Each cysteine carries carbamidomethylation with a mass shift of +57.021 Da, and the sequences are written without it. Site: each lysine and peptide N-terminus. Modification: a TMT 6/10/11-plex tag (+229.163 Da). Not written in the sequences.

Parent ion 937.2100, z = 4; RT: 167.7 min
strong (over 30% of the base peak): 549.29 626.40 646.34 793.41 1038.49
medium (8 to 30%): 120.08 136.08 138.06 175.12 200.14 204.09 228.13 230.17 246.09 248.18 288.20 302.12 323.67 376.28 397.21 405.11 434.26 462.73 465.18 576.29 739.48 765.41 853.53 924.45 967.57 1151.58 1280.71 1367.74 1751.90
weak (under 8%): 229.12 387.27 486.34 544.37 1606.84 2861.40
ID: GFDPFMNLVIDECVEM[Oxidation]ATSGQQNNIGM[Oxidation]VVIR (good)
Modifications: oxidation on M16 and oxidation on M27
Calculated monoisotopic mass: 3744.7823 Da
Explained intensity: 79%
Cleavages seen: 11 of 30
Source protein: Small nuclear ribonucleoprotein G (SNRPG, P62308)
Ion assignments: 120.08 imm. F; 175.12 y1; 200.14 int. NL-CO; 228.13 int. NL; 229.12 int. ID; 230.17 cleaved tag; 246.09 int. MN; 288.20 y2; 387.27 y3; 405.11 int. DEC; 434.26 b2; 486.34 y4; 549.29 b3; 626.40 y6-CH4SO; 646.34 b4; 739.48 y7-CH4SO; 765.41 a5; 793.41 b5; 853.53 y8-CH4SO; 924.45 b6; 967.57 y9-CH4SO; 1038.49 b7; 1151.58 b8; 1280.71 y12-CH4SO; 1367.74 y13-CH4SO

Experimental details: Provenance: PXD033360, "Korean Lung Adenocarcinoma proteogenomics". The sample was obtained from Homo sapiens. Recorded for this sample: material: lung tissue; clinical group: never-smoker lung adenocarcinoma without EGFR or ALK alteration; extract: tryptic peptides, high-pH reversed-phase fraction, global proteome; fraction: 2. Digestion of the proteins employed trypsin. Instrument = Q Exactive; fragmentation = HCD.